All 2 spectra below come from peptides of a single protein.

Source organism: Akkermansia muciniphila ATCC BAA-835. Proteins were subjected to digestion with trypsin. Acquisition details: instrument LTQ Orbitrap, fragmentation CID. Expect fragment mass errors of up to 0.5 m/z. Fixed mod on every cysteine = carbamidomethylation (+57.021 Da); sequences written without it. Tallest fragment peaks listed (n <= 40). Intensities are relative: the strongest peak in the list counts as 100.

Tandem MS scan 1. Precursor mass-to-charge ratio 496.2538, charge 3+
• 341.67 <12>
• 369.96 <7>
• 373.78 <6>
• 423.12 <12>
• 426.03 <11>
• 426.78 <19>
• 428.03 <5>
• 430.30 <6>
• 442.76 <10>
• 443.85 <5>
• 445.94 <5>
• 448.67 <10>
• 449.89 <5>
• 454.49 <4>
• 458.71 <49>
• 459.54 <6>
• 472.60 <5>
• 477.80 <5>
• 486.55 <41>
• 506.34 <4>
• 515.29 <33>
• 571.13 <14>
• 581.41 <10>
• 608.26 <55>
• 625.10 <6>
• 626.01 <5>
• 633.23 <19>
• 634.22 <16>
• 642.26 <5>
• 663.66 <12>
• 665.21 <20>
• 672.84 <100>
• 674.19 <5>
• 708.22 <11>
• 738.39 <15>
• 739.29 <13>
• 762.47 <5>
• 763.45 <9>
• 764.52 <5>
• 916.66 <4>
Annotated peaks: 581.41 -> y5, 341.67 -> y6++ +T, 423.12 -> y7++ +Y, 916.66 -> y8 +A, 458.71 -> y8++, 515.29 -> y9++ +I, 608.26 -> y10++ +W, 672.84 -> y11++ +E, 708.22 -> y12++ +A, 571.13 -> b5, 642.26 -> b6 +A
Proposed sequence: AAEWIAYTPTAHR - confident

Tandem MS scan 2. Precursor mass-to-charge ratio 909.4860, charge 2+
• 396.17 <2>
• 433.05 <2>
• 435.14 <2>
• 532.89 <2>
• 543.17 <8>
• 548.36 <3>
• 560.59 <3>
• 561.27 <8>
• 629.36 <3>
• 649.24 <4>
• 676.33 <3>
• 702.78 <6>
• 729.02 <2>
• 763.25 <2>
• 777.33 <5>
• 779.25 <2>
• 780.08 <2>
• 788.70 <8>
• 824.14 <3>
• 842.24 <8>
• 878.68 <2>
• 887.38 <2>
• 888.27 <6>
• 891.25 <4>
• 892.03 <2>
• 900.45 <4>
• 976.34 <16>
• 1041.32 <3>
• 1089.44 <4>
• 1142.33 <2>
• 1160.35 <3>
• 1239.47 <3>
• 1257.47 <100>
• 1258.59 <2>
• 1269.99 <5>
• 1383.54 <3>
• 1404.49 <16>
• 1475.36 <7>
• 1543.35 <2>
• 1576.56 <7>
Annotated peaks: 435.14 -> y3 +CQK, 676.33 -> y5 +QL, 777.33 -> y6 +T, 976.34 -> y8 +AQ, 1089.44 -> y9 +L, 1160.35 -> y10 +A, 1257.47 -> y11 +P, 629.36 -> y11++, 1404.49 -> y12 +F, 702.78 -> y12++, 1576.56 -> y14 +TA, 788.70 -> y14++, 561.27 -> b5, 842.24 -> b8 +PAL, 1041.32 -> b10 +AQ, 1383.54 -> b13 +TQL, 887.38 -> y7-H2O, 888.27 -> y7-NH3, 1239.47 -> y11-H2O, 396.17 -> b4-H2O, 543.17 -> b5-H2O, 824.14 -> b8-H2O, 900.45 -> prec-H2O++, 1258.59 -> y11 M+1
Proposed sequence: LQTAFPALAQTQLCQK - confident

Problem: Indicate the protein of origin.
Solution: Leucine--tRNA ligase (leuS, B2UM29).

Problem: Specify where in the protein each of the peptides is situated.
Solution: AAEWIAYTPTAHR (505-517), LQTAFPALAQTQLCQK (767-782).

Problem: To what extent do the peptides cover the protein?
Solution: The peptides include 29 of the 857 residues of the protein (3%).